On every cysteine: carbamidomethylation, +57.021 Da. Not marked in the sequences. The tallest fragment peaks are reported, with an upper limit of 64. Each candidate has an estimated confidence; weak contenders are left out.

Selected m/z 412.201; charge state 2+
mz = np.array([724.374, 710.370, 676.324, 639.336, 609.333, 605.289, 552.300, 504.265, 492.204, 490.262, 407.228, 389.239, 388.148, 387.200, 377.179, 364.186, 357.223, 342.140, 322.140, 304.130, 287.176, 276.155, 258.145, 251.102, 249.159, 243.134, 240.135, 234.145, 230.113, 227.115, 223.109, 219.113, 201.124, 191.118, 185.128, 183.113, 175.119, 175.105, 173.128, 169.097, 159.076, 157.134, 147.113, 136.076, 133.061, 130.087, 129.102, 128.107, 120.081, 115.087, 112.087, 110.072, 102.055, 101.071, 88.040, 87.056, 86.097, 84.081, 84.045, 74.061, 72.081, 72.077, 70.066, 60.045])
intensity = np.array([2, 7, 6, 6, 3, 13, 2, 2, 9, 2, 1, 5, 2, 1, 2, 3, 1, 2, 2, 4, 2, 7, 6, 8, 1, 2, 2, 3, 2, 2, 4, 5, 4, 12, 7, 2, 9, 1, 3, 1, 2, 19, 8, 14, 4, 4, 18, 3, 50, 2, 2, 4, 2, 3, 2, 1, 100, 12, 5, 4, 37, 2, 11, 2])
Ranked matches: {"FALDDSR": "98%"}
Chemical formula: C35H54N10O13 | Calculated mass: 822.3872 Da | Intensity explained: 51% | Backbone bonds with an ion: 5 of 6 | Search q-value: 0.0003
Explained peaks:
- imm(S), 60.045
- imm(L/I), 86.097
- imm(D), 88.040
- imm(R-NH3), 112.087
- imm(F), 120.081
- internal AL-CO, 157.134
- y1, 175.119
- internal AL, 185.128
- a2, 191.118
- b2, 219.113
- y3, 377.179
- y4, 492.204
- y5, 605.289
- y6, 676.324

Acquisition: The protease used was trypsin. The mass spectrometer used was Q Exactive, with HCD as the fragmentation method.